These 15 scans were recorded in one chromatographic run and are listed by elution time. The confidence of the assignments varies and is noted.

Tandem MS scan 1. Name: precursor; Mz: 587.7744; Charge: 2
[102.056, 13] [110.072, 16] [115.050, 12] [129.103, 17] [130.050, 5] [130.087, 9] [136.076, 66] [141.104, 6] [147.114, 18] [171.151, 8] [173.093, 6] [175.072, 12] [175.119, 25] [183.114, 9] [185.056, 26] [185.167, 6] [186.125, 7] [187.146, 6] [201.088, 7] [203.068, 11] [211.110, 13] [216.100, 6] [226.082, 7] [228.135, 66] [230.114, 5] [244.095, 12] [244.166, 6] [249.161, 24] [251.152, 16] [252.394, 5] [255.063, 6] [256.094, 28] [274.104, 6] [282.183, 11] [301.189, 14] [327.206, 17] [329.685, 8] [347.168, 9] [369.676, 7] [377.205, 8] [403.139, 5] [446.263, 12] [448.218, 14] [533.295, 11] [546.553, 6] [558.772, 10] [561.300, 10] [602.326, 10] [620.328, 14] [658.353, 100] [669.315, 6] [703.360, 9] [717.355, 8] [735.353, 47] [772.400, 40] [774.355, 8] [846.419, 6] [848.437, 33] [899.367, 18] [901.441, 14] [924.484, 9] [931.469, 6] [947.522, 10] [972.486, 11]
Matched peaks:
175.119 y1
347.168 y3
448.218 y4
561.300 y5
658.353 y6
329.685 y6++
772.400 y7
901.441 y8
972.486 y9
203.068 b2
274.104 b3
403.139 b4
185.056 b2-H2O
256.094 b3-H2O
175.072 a2
102.056 E immonium
Best candidate: DSAENPLTGDR
Estimated confidence: almost certain, 99%
Not ruled out: none

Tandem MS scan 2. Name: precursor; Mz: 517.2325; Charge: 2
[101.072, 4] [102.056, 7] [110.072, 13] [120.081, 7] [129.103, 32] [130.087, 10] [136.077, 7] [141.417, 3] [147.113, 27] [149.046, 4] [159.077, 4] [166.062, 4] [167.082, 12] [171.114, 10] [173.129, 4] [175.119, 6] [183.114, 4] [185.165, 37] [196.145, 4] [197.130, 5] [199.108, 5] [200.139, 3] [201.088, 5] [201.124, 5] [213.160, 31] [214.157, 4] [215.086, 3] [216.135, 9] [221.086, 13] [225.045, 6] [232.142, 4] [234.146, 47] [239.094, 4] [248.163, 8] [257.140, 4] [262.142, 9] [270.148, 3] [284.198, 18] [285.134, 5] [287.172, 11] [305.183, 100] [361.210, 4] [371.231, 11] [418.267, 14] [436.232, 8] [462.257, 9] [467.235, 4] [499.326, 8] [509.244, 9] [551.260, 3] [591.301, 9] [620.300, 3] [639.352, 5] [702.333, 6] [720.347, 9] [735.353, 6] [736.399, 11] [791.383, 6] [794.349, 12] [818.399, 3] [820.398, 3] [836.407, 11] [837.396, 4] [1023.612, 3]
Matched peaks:
147.113 y1
262.142 y2
361.210 y3
462.257 y4
591.301 y5
720.347 y6
791.383 y7
129.103 y1-H2O
130.087 y1-NH3
702.333 y6-H2O
215.086 a2
101.072 Q immonium
102.056 E immonium
Best candidate: (pyro)-QMAEETVDK
Estimated confidence: highly likely, 90%
Not ruled out: none

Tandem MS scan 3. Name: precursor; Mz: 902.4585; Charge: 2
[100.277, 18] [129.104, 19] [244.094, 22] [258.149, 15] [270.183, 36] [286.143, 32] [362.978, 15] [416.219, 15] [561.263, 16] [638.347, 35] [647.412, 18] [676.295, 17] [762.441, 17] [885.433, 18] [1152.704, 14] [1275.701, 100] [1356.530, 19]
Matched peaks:
647.412 y6
762.441 y7
1275.701 y12
638.347 y12++
286.143 b3
129.104 y1-H2O
258.149 a3
244.094 int(QD)
Best candidate: DGLQDPSSELDTSALKK
Estimated confidence: highly likely, 90%
Not ruled out: none

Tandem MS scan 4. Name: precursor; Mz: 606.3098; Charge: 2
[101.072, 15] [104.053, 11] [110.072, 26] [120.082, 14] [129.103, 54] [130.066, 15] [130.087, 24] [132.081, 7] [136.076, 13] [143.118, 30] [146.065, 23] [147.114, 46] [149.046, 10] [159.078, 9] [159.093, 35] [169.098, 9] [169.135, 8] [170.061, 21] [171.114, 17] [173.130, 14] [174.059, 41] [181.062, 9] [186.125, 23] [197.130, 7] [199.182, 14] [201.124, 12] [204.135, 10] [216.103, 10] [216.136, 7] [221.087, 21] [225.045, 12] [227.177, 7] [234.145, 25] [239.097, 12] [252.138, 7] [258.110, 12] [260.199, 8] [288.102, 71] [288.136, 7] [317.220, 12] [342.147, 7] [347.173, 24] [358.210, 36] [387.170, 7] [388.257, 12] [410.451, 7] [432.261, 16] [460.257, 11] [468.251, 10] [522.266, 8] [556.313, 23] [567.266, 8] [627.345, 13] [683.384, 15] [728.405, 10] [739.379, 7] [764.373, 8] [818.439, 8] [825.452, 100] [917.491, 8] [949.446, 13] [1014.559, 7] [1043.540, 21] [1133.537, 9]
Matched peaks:
147.114 y1
358.210 y3
556.313 y5
627.345 y6
728.405 y7
825.452 y8
174.059 b1
288.102 b2
387.170 b3
129.103 y1-H2O
130.087 y1-NH3
567.266 b5-H2O
146.065 a1
468.251 int(PTAPT)
104.053 M immonium
Best candidate: (ac)-MNVPTAPTPNK
Estimated confidence: almost certain, 99%
Not ruled out: none

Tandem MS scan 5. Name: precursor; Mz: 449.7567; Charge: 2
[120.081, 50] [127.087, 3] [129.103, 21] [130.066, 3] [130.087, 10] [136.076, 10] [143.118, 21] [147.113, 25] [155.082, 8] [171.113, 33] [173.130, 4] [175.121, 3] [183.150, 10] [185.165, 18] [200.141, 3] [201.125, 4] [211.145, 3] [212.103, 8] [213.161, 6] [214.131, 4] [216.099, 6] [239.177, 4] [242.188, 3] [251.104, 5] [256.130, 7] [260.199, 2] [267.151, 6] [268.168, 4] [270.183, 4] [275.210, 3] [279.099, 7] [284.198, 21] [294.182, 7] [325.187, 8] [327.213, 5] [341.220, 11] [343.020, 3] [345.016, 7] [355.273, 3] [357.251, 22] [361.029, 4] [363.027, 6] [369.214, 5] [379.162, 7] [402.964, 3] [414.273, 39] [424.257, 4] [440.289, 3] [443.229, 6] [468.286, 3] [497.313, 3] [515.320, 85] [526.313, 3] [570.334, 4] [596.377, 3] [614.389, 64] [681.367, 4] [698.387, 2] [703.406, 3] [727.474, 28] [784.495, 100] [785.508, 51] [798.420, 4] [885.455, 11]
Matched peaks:
147.113 y1
294.182 y2
570.334 y4
698.387 y5
201.125 b2
129.103 y1-H2O
130.087 y1-NH3
681.367 y5-NH3
173.130 a2
120.081 F immonium
136.076 Y immonium
Best candidate: ISQYLFK
Estimated confidence: highly likely, 90%
Not ruled out: none
Further peaks fit a co-eluting peptide: LGLVTGPIK, 2+, precursor 449.29. Ions: b2 171.113, y2 260.199, b3 284.198, y3 357.251, y4 414.273, y5 515.320, y6 614.389, y7 727.474, y8 784.495

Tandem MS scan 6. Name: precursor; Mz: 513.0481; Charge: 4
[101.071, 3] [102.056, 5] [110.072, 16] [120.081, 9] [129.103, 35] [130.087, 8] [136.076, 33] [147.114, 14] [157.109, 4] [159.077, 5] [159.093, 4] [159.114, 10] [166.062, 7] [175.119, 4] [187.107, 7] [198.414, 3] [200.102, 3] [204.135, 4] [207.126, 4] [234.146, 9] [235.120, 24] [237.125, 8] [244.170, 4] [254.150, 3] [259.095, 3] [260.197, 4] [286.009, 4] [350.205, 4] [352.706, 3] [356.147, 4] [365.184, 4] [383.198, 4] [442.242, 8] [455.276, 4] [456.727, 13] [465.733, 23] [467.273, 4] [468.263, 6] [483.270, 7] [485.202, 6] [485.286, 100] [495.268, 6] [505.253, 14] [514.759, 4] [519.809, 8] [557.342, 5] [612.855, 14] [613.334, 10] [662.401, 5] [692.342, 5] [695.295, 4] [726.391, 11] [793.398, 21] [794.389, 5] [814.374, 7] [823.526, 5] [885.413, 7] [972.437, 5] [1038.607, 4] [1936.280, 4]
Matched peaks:
147.114 y1
823.526 y7
1038.607 y9
519.809 y9++
612.855 y11++
662.401 y12++
726.391 b6
129.103 y1-H2O
130.087 y1-NH3
101.071 Q immonium
110.072 H immonium
120.081 F immonium
Best candidate: LFHSQIVSVTNHLNALKK
Estimated confidence: highly likely, 90%
Not ruled out: none

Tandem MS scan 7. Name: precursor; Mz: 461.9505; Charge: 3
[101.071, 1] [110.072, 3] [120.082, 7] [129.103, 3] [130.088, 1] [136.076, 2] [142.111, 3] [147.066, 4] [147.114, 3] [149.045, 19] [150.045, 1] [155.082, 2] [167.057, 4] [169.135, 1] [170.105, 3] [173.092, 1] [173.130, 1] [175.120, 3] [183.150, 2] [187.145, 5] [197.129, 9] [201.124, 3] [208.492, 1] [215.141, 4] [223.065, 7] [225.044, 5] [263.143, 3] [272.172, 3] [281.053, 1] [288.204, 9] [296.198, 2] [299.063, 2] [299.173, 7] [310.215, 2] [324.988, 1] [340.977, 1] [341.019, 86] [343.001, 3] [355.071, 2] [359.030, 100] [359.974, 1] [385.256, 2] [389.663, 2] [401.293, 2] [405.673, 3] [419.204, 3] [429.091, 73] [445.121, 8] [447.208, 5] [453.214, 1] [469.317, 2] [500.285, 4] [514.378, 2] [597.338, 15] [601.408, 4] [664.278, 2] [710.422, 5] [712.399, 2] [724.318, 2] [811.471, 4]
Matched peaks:
175.120 y1
288.204 y2
401.293 y3
514.378 y4
601.408 y5
469.317 b4
712.399 b6
120.082 b2-H2O++
101.071 Q immonium
Best candidate: KQLVQDASLLLR
Estimated confidence: highly likely, 90%
Not ruled out: none
Further peaks fit a co-eluting peptide: ITLPPDLR, 2+, precursor 462.78. Ions: b2 215.141, y4 500.285, y5 597.338, y6 710.422, y7 811.471

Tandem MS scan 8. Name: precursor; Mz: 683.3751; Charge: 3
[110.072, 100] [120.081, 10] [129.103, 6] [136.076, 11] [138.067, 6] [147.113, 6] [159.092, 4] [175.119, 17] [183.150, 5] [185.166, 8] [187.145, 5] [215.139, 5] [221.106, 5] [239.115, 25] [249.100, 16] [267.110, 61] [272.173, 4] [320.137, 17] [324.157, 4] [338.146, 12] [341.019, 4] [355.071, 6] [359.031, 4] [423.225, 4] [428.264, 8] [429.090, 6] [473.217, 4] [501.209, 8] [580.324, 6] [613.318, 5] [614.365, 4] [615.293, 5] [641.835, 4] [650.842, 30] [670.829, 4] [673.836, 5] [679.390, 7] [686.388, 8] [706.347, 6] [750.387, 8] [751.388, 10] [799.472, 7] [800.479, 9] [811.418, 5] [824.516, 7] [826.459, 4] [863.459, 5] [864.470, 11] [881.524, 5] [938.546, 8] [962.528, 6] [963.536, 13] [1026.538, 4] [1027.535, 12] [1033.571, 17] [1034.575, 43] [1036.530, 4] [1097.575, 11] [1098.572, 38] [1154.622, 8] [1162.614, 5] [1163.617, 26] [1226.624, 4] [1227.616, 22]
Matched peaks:
147.113 y1
338.146 b5++
129.103 y1-H2O
110.072 H immonium
136.076 Y immonium
Best candidate: KDHMYLQLSHLPPEVLK
Estimated confidence: about even, 60%
Not ruled out: none

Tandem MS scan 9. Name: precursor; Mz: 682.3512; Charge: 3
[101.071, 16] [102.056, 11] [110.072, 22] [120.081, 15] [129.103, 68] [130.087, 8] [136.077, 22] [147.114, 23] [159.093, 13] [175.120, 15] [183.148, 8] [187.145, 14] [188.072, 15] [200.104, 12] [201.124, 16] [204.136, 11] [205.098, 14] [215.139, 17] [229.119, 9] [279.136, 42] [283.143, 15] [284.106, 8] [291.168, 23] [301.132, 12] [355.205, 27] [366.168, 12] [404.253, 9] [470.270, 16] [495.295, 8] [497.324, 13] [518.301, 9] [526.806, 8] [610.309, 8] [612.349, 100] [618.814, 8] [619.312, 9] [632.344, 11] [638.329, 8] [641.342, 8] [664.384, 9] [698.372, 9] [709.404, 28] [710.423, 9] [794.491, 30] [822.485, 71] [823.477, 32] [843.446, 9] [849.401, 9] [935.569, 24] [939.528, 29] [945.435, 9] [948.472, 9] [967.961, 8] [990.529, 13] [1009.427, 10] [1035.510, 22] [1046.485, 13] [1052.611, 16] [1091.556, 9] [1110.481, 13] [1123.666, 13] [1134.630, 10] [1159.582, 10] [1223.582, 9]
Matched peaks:
147.114 y1
204.136 y2
291.168 y3
404.253 y4
518.301 y5
632.344 y6
1009.427 y9
1110.481 y10
1223.582 y11
497.324 b4
612.349 b5
709.404 b6
355.205 b6++
822.485 b7
935.569 b8
129.103 y1-H2O
130.087 y1-NH3
945.435 y9-CH4SO
1046.485 y10-CH4SO
1134.630 b10-NH3
794.491 a7
Best candidate: RLNLDPLLTDDM(ox)NNLSGK
Estimated confidence: almost certain, 99%
Not ruled out: none

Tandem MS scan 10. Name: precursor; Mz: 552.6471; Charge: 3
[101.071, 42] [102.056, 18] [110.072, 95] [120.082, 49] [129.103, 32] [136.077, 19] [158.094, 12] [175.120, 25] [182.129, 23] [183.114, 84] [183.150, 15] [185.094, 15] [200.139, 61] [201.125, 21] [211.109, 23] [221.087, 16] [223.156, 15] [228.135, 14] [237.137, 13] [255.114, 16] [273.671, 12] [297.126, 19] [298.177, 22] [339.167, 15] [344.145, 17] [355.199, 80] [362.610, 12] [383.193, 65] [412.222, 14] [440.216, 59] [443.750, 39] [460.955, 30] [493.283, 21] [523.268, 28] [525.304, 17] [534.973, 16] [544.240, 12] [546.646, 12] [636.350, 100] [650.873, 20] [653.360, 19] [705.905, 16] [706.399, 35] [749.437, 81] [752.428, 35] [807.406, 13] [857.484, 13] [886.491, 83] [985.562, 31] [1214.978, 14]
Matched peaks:
175.120 y1
523.268 y4
636.350 y5
749.437 y6
886.491 y7
443.750 y7++
985.562 y8
493.283 y8++
650.873 y11++
228.135 b2
158.094 y1-NH3
705.905 y12-H2O++
706.399 y12-NH3++
211.109 b2-NH3
339.167 b3-NH3
440.216 b4-NH3
653.360 b6-H2O
752.428 b7-H2O
101.071 a1
200.139 a2
546.646 prec-H2O+++
237.137 int(VH)
110.072 H immonium
136.077 Y immonium
Best candidate: QVQTTLVHILNAYR
Estimated confidence: almost certain, 99%
Not ruled out: none

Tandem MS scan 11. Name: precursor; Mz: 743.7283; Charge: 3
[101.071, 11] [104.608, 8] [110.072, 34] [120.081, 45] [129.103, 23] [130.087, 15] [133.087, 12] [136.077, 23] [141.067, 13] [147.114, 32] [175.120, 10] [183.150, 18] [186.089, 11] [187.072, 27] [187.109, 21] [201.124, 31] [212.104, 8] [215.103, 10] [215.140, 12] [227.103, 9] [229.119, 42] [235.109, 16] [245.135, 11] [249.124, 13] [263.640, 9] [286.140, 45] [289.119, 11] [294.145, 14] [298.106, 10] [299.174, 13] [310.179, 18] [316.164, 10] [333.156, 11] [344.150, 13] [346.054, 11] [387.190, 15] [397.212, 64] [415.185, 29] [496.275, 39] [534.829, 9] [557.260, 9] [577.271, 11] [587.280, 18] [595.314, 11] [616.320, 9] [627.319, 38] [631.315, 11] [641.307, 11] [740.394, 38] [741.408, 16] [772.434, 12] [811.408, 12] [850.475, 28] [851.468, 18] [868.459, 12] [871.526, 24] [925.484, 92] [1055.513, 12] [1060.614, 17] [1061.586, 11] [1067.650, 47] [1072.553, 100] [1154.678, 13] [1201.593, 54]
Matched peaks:
147.114 y1
595.314 y5
850.475 y8
1060.614 y10
641.307 b6
811.408 b8
868.459 b17++
129.103 y1-H2O
130.087 y1-NH3
235.109 a2
101.071 Q immonium
110.072 H immonium
120.081 F immonium
Best candidate: FDHGAIVAQTEPLAIATM(ox)LSK
Estimated confidence: highly likely, 90%
Not ruled out: none
Further peaks fit a co-eluting peptide: ADVEFGQLMVSYK, 2+, precursor 743.87. Ions: b2 187.072, b3 286.140, y2 310.179, y3 397.212, b4 415.185, y4 496.275, y5 627.319, y8 925.484, y9 1072.553, y10 1201.593

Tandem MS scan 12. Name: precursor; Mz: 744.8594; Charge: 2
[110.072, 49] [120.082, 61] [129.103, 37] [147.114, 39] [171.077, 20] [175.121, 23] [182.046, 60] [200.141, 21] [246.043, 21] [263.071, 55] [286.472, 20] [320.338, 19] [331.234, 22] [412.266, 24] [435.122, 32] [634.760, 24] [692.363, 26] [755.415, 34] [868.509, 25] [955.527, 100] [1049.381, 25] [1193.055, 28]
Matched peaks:
147.114 y1
331.234 y3
755.415 y6
868.509 y7
955.527 y8
263.071 b2
435.122 b4
129.103 y1-H2O
200.141 y2-H2O
120.082 F immonium
Best candidate: DM(ox)DGVSIFYNLAK
Estimated confidence: almost certain, 99%
Not ruled out: none

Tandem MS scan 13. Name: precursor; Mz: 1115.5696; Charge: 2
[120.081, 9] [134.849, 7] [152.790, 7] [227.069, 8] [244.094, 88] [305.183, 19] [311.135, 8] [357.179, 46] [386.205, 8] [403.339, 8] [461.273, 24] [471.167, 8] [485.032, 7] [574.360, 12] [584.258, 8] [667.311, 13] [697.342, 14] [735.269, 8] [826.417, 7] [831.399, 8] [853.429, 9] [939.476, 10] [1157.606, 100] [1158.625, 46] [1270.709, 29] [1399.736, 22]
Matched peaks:
305.183 y3
461.273 y5
574.360 y6
1157.606 y11
1399.736 y13
244.094 b2
357.179 b3
831.399 b7
227.069 b2-NH3
667.311 b6-NH3
584.258 int(PEEDI)
697.342 int(PEEDII)
120.081 F immonium
Best candidate: DQIVNNFELPEEDIIGVSAK
Estimated confidence: highly likely, 90%
Not ruled out: none

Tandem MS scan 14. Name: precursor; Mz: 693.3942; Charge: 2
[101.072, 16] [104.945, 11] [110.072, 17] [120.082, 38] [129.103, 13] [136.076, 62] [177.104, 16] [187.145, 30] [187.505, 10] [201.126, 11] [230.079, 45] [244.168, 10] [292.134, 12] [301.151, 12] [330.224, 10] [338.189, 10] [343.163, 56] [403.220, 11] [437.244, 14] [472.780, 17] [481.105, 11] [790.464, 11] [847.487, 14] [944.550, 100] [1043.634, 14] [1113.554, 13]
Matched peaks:
847.487 y7
944.550 y8
472.780 y8++
1043.634 y9
230.079 b2
343.163 b3
129.103 y1-H2O
437.244 int(PPLE)
120.082 F immonium
Best candidate: NDIVPPLEIFTK
Estimated confidence: highly likely, 90%
Not ruled out: none

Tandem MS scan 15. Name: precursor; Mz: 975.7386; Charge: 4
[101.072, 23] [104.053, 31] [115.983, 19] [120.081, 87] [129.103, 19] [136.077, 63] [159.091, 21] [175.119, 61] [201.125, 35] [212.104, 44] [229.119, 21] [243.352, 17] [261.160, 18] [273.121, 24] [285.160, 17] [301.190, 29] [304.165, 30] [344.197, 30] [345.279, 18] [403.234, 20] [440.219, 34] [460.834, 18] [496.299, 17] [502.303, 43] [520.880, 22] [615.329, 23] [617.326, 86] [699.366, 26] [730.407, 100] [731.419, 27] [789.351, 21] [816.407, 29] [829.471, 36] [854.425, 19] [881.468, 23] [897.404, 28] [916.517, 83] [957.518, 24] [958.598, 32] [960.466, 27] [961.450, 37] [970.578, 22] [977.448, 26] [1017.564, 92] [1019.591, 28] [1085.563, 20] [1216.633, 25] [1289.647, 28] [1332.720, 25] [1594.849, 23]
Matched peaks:
175.119 y1
304.165 y2
403.234 y3
502.303 y4
617.326 y5
730.407 y6
829.471 y7
916.517 y8
1017.564 y9
1332.720 y12
273.121 b3
699.366 b7
881.468 b9-H2O
201.125 int(VT)
212.104 int(PN)
229.119 int(DL)
285.160 int(QGV)
440.219 int(PNLD)
101.072 Q immonium
104.053 M immonium
120.081 F immonium
136.077 Y immonium
Best candidate: TGNVDLVTVAMNMYTQGVSPNLDFSDLTSVLDVVER
Estimated confidence: highly likely, 90%
Not ruled out: none

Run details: Origin (species): Saccharomyces cerevisiae. Conditions of this sample: material: mitochondria; genotype: wild type; method: Orbitrap Exploris 480, DDA positive mode. Digested with trypsin. Fragmentation: HCD.